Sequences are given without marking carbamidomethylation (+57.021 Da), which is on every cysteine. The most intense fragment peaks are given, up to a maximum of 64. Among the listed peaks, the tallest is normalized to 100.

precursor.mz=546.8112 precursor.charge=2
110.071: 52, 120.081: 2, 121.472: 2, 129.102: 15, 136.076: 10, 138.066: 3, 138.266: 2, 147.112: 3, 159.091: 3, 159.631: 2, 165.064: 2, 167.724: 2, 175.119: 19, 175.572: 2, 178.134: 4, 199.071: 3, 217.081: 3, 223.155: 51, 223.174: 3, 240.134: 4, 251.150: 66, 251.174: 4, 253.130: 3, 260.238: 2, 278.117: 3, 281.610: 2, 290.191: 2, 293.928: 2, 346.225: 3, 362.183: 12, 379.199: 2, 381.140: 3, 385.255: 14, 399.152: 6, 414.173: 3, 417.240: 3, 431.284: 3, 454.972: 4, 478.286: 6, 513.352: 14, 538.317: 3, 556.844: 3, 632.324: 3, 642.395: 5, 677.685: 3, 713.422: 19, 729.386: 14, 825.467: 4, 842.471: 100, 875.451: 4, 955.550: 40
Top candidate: HLEAEKPLR
Chance of being right: 99%
Mods: none; Elemental formula: C48H81N15O14; Calculated mass: 1091.6087 Da; Mass error: -0.8 ppm; Intensity explained: 74%; From protein: bMERB domain-containing protein 1 (BMERB1, Q96MC5); Protein positions: 10-18; Organism: Homo sapiens; Observed mass: 1091.608 Da; Residues whose order the peaks leave open: P7-L8
Fragment ions:
110.071: imm. H
175.119: y1
223.155: a2
251.150: b2
362.183: b3-H2O
385.255: y3
478.286: y8²⁺
513.352: y4
642.395: y5
713.422: y6
842.471: y7
955.550: y8

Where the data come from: This one is from Homo sapiens. Acquired with HCD fragmentation.